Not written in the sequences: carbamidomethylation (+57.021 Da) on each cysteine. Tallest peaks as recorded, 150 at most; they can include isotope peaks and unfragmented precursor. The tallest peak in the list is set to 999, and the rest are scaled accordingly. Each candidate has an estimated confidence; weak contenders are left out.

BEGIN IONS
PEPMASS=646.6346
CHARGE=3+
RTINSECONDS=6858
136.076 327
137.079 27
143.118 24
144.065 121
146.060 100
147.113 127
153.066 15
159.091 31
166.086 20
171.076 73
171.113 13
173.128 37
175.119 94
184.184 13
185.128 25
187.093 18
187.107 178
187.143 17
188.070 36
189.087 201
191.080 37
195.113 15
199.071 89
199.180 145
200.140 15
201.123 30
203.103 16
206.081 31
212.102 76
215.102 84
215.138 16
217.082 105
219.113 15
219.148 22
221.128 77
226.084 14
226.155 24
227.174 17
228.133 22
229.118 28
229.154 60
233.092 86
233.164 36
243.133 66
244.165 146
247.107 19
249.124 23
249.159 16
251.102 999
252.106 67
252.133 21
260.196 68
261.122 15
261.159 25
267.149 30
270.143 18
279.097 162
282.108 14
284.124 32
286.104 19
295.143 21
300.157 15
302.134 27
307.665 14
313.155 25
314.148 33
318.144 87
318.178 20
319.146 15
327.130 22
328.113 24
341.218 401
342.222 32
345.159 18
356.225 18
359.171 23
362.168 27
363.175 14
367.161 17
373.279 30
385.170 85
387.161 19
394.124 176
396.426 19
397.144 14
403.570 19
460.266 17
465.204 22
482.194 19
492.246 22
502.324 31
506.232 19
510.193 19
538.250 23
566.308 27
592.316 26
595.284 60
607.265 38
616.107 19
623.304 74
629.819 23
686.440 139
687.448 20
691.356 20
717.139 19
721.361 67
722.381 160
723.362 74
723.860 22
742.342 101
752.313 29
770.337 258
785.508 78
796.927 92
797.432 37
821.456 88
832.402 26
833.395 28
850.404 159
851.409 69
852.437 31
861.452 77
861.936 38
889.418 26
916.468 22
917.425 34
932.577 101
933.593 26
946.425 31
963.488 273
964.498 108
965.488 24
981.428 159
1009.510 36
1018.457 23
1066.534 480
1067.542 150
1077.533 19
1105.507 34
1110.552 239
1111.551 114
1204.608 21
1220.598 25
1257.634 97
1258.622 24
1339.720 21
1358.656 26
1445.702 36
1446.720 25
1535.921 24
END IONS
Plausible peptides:
1. DYDVSTFFLEENHPPK [99%]
Mods: none; Chemical formula: C89H124N20O29; Calculated monoisotopic mass: 1936.8843 Da; Error: -1.2 ppm; Intensity explained: 48%; Cleavages seen: 12 of 15; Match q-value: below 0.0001; Organism: Mytilus edulis; Precursor neutral mass: 1936.882 Da; Residues whose order the peaks leave open: D1-Y2, S5-T6, N12-H13
Marked peaks: {"136.076": "imm(Y)", "137.079": "imm(Y) isotope", "147.113": "y1", "171.076": "internal ST-H2O", "171.113": "y3++", "187.107": "internal VS", "189.087": "internal ST", "195.113": "internal PP", "215.102": "internal DV", "215.138": "internal LE-CO", "221.128": "internal TF-CO", "226.155": "y2-H2O", "233.164": "internal FL-CO", "243.133": "internal LE", "244.165": "y2", "249.124": "internal TF", "251.102": "a2", "252.106": "a2 isotope", "261.159": "internal FL", "267.149": "internal FF-CO", "279.097": "b2", "284.124": "internal DVS-H2O", "295.143": "internal FF", "302.134": "internal DVS", "341.218": "y3", "342.222": "y3 isotope", "394.124": "b3", "460.266": "y4-H2O", "510.193": "internal EENH", "592.316": "y5", "721.361": "y6", "723.362": "y12++", "723.860": "y12++ isotope", "850.404": "y7", "851.409": "y7 isotope", "963.488": "y8", "964.498": "y8 isotope", "1110.552": "y9", "1111.551": "y9 isotope", "1257.634": "y10", "1445.702": "y12"}

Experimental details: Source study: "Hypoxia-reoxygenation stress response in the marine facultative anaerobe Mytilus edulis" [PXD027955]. The analysed material came from Mytilus edulis. Protease used: trypsin. The data come from Q Exactive.